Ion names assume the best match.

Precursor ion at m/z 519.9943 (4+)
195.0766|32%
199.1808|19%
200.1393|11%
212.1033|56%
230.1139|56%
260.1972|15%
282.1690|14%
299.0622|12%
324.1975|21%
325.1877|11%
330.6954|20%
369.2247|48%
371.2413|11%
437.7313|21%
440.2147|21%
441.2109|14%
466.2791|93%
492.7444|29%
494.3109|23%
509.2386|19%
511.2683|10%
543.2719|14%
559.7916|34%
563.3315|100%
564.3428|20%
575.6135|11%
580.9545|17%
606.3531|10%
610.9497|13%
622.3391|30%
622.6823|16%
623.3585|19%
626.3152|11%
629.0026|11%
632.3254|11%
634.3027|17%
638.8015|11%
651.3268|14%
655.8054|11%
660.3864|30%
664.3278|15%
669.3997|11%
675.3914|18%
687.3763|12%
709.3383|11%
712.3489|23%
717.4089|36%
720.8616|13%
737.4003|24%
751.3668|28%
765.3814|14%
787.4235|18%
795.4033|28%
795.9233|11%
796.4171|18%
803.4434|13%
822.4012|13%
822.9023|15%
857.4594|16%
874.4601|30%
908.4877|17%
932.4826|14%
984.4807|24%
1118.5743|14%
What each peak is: -
Hits: none found
Precursor neutral mass: 2075.948 Da

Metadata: The sample was taken from Homo sapiens. The sample: health: colorectal cancer. Enzyme used for proteolysis: trypsin. Instrument = Q Exactive; fragmentation = HCD.